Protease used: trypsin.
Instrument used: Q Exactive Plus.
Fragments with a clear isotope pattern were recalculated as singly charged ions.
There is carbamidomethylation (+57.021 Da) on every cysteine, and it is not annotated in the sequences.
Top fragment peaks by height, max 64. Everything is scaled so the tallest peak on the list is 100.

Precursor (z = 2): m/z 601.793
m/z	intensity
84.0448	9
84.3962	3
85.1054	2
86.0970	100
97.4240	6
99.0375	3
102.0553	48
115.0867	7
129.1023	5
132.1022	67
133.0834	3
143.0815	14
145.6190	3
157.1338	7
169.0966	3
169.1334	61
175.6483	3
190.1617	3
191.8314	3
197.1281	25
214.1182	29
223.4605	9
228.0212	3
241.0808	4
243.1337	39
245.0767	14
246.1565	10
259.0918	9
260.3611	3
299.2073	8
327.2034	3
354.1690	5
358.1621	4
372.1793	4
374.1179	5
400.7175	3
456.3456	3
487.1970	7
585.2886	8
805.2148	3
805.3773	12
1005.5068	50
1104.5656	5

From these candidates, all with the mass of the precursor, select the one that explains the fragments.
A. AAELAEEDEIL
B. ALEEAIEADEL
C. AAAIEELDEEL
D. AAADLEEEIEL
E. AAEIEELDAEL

C - AAAIEELDEEL. Matches among the b and y ions: 3 for A, 1 for B, 5 for C, 3 for D and 2 for E.

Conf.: confident
Annotation: imm(L/I) at 86.0970, y1 at 132.1022, imm(E) at 102.0553, y2-H2O at 243.1337, b3 at 214.1182, int DE at 245.0767, b2 at 143.0815, imm(E-H2O) at 84.0448, int EE at 259.0918, b6 at 585.2886, a4 at 299.2073, a2 at 115.0867, int DEE at 374.1179, y3-H2O at 372.1793, int ELD at 358.1621, int EE-H2O at 241.0808, b4 at 327.2034